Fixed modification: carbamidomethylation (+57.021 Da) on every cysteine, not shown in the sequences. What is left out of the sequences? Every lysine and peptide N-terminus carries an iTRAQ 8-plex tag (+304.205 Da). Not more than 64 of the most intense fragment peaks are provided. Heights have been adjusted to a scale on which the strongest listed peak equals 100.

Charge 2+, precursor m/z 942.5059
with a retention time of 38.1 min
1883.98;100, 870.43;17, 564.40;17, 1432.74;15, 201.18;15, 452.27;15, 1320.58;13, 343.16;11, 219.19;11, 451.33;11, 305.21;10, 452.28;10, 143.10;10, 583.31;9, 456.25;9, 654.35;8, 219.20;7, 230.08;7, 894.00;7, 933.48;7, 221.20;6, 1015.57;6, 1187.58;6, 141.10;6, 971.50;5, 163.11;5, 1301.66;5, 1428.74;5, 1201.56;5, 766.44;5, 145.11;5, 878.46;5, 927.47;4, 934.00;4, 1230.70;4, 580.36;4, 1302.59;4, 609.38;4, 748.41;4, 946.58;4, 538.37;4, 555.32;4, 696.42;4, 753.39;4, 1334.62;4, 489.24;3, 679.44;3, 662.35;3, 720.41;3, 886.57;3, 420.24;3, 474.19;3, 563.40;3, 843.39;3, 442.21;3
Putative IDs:
- FMATDTFSDLK (secure)
Modified residues: only the fixed ones; Calculated monoisotopic mass: 1882.9960 Da; Mass error: +0.7 ppm; Share of listed intensity explained: 24%; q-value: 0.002; Measured neutral mass: 1882.997 Da; Stretches of unproven order: T4-D5, F7-S8
Fragment ions: y1 451.33, b1 452.28, a2 555.32, y2 564.40, b3 654.35, y3 679.44, b5 870.43, prec-NH3²⁺ 934.00, b6 971.50, b8-H2O 1187.58, y9 1301.66, b9-H2O 1302.59, y10 1432.74

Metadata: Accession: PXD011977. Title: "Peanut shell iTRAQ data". Source species: Arachis hypogaea. Sample conditions: run type: fraction series; material: shell; extract: high-pH reversed-phase peptide fraction; itraq channels: mixed treatment conditions. Digestion protease: trypsin. The data come from TripleTOF 5600.